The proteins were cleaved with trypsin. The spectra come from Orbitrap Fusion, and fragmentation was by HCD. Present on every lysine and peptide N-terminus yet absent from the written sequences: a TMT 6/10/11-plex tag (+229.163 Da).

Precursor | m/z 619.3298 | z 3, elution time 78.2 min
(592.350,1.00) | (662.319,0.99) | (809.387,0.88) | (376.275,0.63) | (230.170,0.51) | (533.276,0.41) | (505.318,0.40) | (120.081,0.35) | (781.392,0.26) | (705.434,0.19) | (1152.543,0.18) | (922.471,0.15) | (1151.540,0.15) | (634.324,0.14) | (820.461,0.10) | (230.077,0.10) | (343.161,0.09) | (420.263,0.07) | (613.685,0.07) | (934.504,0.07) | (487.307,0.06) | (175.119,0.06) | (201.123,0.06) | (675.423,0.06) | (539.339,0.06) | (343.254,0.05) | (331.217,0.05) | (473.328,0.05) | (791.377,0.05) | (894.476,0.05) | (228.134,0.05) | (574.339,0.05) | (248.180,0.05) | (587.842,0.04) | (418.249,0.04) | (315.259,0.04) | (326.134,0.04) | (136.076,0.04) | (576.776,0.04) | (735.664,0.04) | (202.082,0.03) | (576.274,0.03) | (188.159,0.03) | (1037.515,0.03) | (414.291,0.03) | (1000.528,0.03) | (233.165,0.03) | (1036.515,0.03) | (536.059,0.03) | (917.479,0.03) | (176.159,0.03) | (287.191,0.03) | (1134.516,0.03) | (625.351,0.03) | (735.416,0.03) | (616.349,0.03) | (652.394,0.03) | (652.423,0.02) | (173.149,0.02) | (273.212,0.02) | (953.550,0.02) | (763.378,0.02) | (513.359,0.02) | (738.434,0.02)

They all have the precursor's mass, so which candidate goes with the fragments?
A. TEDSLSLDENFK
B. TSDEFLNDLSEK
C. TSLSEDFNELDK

B
Matched b and y ion counts: 4 for A, 15 for B and 4 for C.

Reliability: 99%
Assignments: y3 at 592.350; b4 at 662.319; b5 at 809.387; y1 at 376.275; whole tag at 230.170; b3 at 533.276; y2 at 505.318; imm. F at 120.081; a5 at 781.392; y4 at 705.434; b8 isotope at 1152.543; b6 at 922.471; b8 at 1151.540; a4 at 634.324; y5 at 820.461; internal ND at 230.077; internal LND at 343.161; y6 at 934.504; y2-H2O at 487.307; internal LS at 201.123; b1 at 331.217; b5-H2O at 791.377; a6 at 894.476; internal LN at 228.134; y3-H2O at 574.339; b2 at 418.249; internal ND-CO at 202.082; b7 isotope at 1037.515; b7 at 1036.515; y6-NH3 at 917.479; b8-NH3 at 1134.516; y11²⁺ at 763.378